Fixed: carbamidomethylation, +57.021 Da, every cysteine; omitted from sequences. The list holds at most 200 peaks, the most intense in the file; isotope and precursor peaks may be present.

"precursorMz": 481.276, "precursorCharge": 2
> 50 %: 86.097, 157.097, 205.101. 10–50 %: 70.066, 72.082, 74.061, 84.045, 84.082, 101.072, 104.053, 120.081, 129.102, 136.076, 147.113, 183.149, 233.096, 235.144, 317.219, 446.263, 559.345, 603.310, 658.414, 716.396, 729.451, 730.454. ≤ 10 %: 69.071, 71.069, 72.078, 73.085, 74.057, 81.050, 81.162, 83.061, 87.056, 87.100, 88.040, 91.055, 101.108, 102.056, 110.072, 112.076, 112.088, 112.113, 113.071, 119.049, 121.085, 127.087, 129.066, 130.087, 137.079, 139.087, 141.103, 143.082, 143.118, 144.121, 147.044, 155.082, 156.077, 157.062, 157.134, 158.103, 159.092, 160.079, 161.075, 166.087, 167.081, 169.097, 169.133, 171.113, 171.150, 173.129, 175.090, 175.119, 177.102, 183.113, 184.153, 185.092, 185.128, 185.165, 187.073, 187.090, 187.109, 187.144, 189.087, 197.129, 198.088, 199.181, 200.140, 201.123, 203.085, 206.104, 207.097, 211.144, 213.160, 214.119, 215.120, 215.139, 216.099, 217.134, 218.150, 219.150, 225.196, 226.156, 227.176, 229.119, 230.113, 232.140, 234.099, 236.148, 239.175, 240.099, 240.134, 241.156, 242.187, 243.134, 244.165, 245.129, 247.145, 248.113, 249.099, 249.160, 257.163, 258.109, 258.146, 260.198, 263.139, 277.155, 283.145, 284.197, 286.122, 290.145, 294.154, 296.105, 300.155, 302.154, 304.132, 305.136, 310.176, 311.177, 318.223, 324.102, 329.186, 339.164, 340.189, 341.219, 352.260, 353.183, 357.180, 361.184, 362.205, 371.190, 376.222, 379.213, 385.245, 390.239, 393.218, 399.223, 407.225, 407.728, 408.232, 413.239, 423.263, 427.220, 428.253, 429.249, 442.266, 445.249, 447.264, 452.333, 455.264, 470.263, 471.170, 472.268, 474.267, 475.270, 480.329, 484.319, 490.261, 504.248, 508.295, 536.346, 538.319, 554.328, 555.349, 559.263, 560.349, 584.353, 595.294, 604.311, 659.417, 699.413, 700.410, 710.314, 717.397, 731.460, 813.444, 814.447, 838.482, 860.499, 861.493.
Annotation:
147.113  y(1) +K
260.198  y(2) +L
317.219  y(3) +G
446.263  y(4) +E
559.345  y(5) +L
658.414  y(6) +V
729.451  y(7) +A
860.499  y(8) +M
233.096  b(2) +TM
304.132  b(3) +A
129.102  y(1)-H2O
130.087  y(1)-NH3
242.187  y(2)-H2O
428.253  y(4)-H2O
215.120  y(4)-NH3++
286.122  b(3)-H2O
74.061  a(1)
205.101  a(2)
472.268  precursor-H2O++
143.118  AV-CO internal
171.113  AV internal
175.090  MA-CO internal
185.165  VL-CO internal
187.073  EG internal
203.085  MA internal
213.160  VL internal
215.139  LE-CO internal
243.134  LE internal
284.197  AVL internal
300.155  LEG internal
302.154  MAV internal
399.223  VLEG internal
413.239  AVLE internal
72.082  V immonium
84.045  E-H2O immonium
84.082  K-NH3 immonium
86.097  L/I immonium
101.108  K immonium
102.056  E immonium
104.053  M immonium
73.085  V immonium M+1
87.100  L/I immonium M+1
144.121  AV-CO internal M+1
206.104  a(2) M+1
234.099  b(2) M+1
305.136  b(3) M+1
318.223  y(3) M+1
447.264  y(4) M+1
560.349  y(5) M+1
659.417  y(6) M+1
730.454  y(7) M+1
731.460  y(7) M+2
Interpretation: TMAVLEGLK, probability 99%
Formula: C42H76N10O13S; Explained intensity: 50%; Bond coverage: 8 of 8; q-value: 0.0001; Residues whose order the peaks leave open: none
Probably mixed in: FPLEIEGR (2+, m/z 480.76): y(1) 175.119, y(2) 232.140, b(2) 245.129, y(3) 361.184, y(4) 474.267, y(5) 603.310, y(6) 716.396, y(7) 813.444

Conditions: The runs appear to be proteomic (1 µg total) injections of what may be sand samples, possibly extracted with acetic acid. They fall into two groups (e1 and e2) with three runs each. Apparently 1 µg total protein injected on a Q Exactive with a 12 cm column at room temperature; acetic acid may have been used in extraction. Enzymatic digestion was performed using trypsin. The experiment used HCD for fragmentation.